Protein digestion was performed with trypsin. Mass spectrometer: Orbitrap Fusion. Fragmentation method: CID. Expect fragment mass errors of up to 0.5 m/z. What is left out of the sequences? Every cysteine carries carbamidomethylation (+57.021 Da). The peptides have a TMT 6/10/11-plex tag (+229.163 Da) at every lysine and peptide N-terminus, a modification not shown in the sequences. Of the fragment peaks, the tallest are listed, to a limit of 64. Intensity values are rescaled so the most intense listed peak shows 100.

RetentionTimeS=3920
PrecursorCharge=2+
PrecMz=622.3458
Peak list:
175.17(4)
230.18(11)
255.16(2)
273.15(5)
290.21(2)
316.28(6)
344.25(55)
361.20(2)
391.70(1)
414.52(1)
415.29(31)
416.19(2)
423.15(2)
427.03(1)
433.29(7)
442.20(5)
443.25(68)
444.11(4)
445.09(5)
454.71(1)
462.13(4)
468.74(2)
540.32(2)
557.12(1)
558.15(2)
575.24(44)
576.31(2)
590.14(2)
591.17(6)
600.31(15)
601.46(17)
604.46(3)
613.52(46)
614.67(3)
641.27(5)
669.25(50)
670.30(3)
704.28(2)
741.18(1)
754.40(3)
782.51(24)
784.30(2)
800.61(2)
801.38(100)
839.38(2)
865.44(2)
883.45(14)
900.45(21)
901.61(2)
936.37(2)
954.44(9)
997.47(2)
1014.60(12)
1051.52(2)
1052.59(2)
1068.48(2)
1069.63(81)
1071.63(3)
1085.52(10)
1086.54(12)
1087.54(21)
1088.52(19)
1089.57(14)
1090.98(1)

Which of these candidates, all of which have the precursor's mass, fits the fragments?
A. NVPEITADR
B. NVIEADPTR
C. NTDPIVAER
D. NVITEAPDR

Choice A, NVPEITADR.

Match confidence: 99%
Fragment annotation: {"801.38": "y7", "1069.63": "b8", "443.25": "b2", "344.25": "b1", "669.25": "b4", "613.52": "parent-H2O++", "575.24": "y5", "415.29": "a2", "782.51": "b5", "900.45": "y8", "883.45": "b6", "954.44": "b7", "316.28": "a1", "445.09": "y4-NH3", "273.15": "y2-NH3", "641.27": "a4", "462.13": "y4", "175.17": "y1", "754.40": "a5", "670.30": "b4 M+1", "865.44": "b6-H2O", "540.32": "b3", "576.31": "y5 M+1", "901.61": "y8 M+1", "704.28": "y6", "361.20": "y3"}